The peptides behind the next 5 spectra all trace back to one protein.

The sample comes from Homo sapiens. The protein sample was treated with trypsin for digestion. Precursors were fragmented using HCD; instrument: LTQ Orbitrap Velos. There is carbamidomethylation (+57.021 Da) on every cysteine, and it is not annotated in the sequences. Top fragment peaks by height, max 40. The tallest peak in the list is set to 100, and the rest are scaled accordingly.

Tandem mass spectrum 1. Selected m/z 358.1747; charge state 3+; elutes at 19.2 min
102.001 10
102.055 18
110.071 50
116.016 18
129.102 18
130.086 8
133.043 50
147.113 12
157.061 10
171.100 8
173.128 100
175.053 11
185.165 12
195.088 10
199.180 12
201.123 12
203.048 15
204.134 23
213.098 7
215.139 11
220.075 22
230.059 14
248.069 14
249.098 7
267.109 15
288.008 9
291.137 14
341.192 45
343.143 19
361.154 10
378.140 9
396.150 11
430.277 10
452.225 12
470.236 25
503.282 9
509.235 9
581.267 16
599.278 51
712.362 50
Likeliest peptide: CSILEEHGK [0.99]
Annotated peaks:
- 147.11: y1
- 204.13: y2
- 341.19: y3
- 171.10: y3(2+)
- 470.24: y4
- 599.28: y5
- 712.36: y6
- 248.07: b2
- 361.15: b3
- 129.10: y1-H2O
- 130.09: y1-NH3
- 452.23: y4-H2O
- 581.27: y5-H2O
- 291.14: y5-H2O(2+)
- 230.06: b2-H2O
- 343.14: b3-H2O
- 133.04: a1
- 220.08: a2
- 173.13: internal-SI-CO
- 195.09: internal-HG
- 201.12: internal-SI
- 249.10: internal-EH-H2O
- 267.11: internal-EH
- 378.14: internal-EEH-H2O
- 396.15: internal-EEH
- 509.24: internal-LEEH
- 102.06: imm(E)
- 110.07: imm(H)

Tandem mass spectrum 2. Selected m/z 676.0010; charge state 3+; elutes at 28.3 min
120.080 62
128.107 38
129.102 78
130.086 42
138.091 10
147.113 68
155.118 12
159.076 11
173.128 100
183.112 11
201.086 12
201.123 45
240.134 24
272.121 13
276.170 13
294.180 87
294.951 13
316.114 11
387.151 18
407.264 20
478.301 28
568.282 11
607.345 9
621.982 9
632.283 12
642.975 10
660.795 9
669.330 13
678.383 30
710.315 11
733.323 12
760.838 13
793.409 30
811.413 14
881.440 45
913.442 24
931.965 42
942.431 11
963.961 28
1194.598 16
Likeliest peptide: VTGM[Oxidation]GVRN[Deamidated]GTDKDAEALFK [0.95]
Annotated peaks:
- 147.11: y1
- 294.18: y2
- 407.26: y3
- 478.30: y4
- 607.35: y5
- 678.38: y6
- 793.41: y7
- 1194.60: y11
- 811.41: y15(2+)
- 913.44: y17(2+)
- 963.96: y18(2+)
- 642.98: y18(3+)
- 201.12: b2
- 129.10: y1-H2O
- 130.09: y1-NH3
- 276.17: y2-H2O
- 881.44: y17-CH4SO(2+)
- 931.97: y18-CH4SO(2+)
- 183.11: b2-H2O
- 240.13: b3-H2O
- 173.13: a2
- 159.08: internal-TG
- 201.09: internal-AE
- 272.12: internal-AEA
- 316.11: internal-DAE
- 387.15: internal-DAEA
- 120.08: imm(F)

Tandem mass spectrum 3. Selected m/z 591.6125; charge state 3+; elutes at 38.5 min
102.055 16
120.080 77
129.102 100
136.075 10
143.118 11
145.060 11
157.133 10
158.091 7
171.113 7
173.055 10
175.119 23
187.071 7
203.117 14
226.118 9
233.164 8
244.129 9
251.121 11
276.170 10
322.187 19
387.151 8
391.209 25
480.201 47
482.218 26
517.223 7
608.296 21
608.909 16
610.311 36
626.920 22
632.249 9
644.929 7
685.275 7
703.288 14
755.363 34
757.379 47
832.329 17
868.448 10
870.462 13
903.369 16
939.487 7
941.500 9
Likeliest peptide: N[Deamidated]GTDKDAEALFKCFR [0.98]
Annotated peaks:
- 175.12: y1
- 322.19: y2
- 482.22: y3
- 610.31: y4
- 757.38: y5
- 870.46: y6
- 941.50: y7
- 173.06: b2
- 517.22: b5
- 632.25: b6
- 703.29: b7
- 832.33: b8
- 903.37: b9
- 158.09: y1-NH3
- 685.28: b7-H2O
- 145.06: a2
- 187.07: internal-DA
- 244.13: internal-DK
- 276.17: internal-FK
- 387.15: internal-DAEA
- 102.06: imm(E)
- 120.08: imm(F)

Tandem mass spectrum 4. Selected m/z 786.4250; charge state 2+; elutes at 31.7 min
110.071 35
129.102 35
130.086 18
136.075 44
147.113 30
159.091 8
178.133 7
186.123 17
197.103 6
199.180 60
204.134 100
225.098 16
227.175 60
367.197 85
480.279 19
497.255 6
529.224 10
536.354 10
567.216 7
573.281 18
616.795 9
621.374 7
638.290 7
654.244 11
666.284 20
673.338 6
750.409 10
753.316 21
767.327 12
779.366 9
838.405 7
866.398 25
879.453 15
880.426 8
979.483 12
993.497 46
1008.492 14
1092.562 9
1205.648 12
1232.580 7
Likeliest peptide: ILLSHGEENVIYGK [0.99]
Annotated peaks:
- 147.11: y1
- 204.13: y2
- 367.20: y3
- 480.28: y4
- 1008.49: y9
- 573.28: y10(2+)
- 1232.58: y11
- 616.80: y11(2+)
- 673.34: y12(2+)
- 227.18: b2
- 621.37: b6
- 750.41: b7
- 879.45: b8
- 993.50: b9
- 497.26: b9(2+)
- 1092.56: b10
- 1205.65: b11
- 129.10: y1-H2O
- 130.09: y1-NH3
- 186.12: y2-H2O
- 199.18: a2
- 197.10: internal-SH-CO
- 225.10: internal-SH
- 110.07: imm(H)
- 136.08: imm(Y)

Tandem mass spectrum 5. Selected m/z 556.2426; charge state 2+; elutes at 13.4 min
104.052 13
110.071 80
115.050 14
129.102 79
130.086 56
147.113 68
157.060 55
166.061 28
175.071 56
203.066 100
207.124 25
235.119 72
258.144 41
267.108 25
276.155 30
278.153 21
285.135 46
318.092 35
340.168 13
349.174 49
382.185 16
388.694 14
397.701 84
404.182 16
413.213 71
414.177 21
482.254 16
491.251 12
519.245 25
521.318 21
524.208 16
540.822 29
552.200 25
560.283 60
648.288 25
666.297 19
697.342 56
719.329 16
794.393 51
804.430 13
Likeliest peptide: SDDPHFHEK [0.99]
Annotated peaks:
- 147.11: y1
- 276.16: y2
- 413.21: y3
- 560.28: y4
- 697.34: y5
- 349.17: y5(2+)
- 794.39: y6
- 397.70: y6(2+)
- 203.07: b2
- 318.09: b3
- 552.20: b5
- 129.10: y1-H2O
- 130.09: y1-NH3
- 258.14: y2-H2O
- 340.17: y5-H2O(2+)
- 388.69: y6-H2O(2+)
- 175.07: a2
- 524.21: a5
- 207.12: internal-PH-CO
- 235.12: internal-PH
- 267.11: internal-HE
- 285.14: internal-HF
- 382.19: internal-PHF
- 414.18: internal-FHE
- 519.25: internal-PHFH
- 648.29: internal-PHFHE
- 110.07: imm(H)

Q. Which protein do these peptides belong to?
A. Caspase-7 (CASP7, P55210).

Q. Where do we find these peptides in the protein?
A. VTGMGVRNGTDKDAEALFK (81-99), NGTDKDAEALFKCFR (88-102), ILLSHGEENVIYGK (140-153), CSILEEHGK (246-254), SDDPHFHEK (277-285).

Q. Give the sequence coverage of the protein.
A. Sequence coverage is 18% (54 of 303 residues).